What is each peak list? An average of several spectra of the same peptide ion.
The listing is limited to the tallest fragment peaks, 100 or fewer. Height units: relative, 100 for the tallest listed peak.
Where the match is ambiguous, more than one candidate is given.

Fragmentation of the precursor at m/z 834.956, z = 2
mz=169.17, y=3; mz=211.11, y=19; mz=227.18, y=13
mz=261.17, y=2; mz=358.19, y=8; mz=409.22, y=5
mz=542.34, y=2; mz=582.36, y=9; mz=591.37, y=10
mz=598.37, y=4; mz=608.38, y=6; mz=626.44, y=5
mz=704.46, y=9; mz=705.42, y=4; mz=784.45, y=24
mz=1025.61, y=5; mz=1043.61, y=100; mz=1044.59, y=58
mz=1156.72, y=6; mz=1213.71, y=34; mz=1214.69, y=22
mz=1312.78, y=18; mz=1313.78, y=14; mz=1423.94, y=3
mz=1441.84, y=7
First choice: NLEVGIPELLESDIK (confidence 99%)
Modifications: none; Monoisotopic mass: 1667.8982 Da; Intensity explained: 85%; Cleavages seen: 8 of 14; Order not fixed by the main ion series: N1-L2, P7-E8, E11-K15
Assignments: 211.11 = b2-NH3+ | 358.19 = y3-NH3+ | 409.22 = y7++ | 591.37 = y5+ | 598.37 = a6+ | 608.38 = b6-H2O+ | 626.44 = b6+ | 704.46 = y6+ | 1025.61 = y9-H2O+ | 1043.61 = y9+ | 1044.59 = y9+ isotope | 1156.72 = y10+ | 1213.71 = y11+ | 1214.69 = y11+ isotope | 1312.78 = y12+ | 1313.78 = y12+ isotope | 1423.94 = y13-H2O+ | 1441.84 = y13+

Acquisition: Derived from Zea mays. The peptide ions were fragmented by HCD. The fragment scans are low resolution (about ±0.5 m/z).